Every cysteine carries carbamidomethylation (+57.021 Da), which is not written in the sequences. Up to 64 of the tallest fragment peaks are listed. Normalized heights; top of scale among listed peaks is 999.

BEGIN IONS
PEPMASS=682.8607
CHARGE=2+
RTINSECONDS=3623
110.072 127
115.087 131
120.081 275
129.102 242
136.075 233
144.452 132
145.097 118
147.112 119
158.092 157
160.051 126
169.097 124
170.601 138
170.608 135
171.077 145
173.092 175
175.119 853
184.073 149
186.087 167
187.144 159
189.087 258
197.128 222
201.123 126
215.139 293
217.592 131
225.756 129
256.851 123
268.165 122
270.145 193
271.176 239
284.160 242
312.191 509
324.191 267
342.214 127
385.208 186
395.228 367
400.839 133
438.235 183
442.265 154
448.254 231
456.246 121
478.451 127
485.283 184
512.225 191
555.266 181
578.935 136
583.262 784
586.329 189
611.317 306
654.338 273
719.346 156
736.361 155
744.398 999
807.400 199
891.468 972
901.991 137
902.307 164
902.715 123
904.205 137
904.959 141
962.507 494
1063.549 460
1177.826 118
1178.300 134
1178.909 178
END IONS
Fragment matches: y1 at 175.119, y5 at 485.283, y6 at 586.329, y8 at 744.398, y9 at 891.468, y10 at 962.507, y11 at 1063.549, b2 at 189.087, y1-NH3 at 158.092, b2-H2O at 171.077, b3-H2O at 284.160, b4-H2O at 385.208, b5-H2O at 456.246, immonium F at 120.081
Ranking:
  STLTAFGTTGGPVR	99%
Explained intensity: 37% | Bonds covered: 8 of 13 | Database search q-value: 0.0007 | Source protein: Uncharacterized conserved protein, contains WD40 repeats (A0A0F7SMI6) | Species: Phaffia rhodozyma

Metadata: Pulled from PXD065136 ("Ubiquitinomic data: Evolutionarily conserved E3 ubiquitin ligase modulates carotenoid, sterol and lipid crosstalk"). The sample derives from Phaffia rhodozyma. Sample details: strain: CBS 6938; material: cells; time: 12 h culture; extract: K-ε-GG ubiquitin remnant peptide enrichment. The enzyme used for digestion was trypsin. Spectra were recorded on Q Exactive HF-X using HCD fragmentation.